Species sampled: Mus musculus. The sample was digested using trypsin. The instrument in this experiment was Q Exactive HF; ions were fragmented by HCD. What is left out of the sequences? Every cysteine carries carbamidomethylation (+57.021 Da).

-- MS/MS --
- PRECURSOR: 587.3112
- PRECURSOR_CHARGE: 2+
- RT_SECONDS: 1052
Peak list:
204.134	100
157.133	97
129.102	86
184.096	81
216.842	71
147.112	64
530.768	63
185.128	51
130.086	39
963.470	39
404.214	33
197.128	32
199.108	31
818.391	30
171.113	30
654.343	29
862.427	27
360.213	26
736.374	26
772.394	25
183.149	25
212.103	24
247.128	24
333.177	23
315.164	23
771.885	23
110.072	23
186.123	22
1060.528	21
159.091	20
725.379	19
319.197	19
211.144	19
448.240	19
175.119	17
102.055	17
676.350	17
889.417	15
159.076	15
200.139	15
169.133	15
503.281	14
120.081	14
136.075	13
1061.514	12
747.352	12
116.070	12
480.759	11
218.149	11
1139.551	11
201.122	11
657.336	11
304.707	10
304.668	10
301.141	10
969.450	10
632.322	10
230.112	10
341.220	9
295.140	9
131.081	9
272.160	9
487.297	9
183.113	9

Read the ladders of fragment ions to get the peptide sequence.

Charge 2+ and m/z 587.3112 put the neutral mass of the precursor at 1172.608 Da.

y series, reading in from the C-terminus, initial value water plus a proton (19.018):
y1 147.112: +128.094 = K
y2 218.149: +71.037 = A
y3 319.197: +101.048 = T
y4 448.240: +129.043 = E
y(n) 676.350: +228.110 = a gap (could be D + L/I, or E + V, or M + P, in either order)
y(n) 862.427: +186.077 = W
y(n) 963.470: +101.043 = T
y(n) 1060.528: +97.058 = P
Gap from the last y ion to MH+: 113.09 = L/I

Putting the steps together: LPTW<gap 228.110>ETAK. This is not a full sequence. Read L as L or I.

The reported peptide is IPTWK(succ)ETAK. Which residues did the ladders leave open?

228.110 = K(succ) (calculated 228.111)
Peptide mass: 1172.608 Da (calculated).

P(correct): 99%
Identified fragments:
102.055	imm. E
129.102	y(1)-H2O
130.086	y(1)-NH3
147.112	y(1)
159.091	imm. W
183.149	a(2)
200.139	y(2)-H2O
201.122	y(2)-NH3
211.144	b(2)
218.149	y(2)
319.197	y(3)
448.240	y(4)
530.768	y(8) 2+
676.350	y(5)
862.427	y(6)
963.470	y(7)
1060.528	y(8)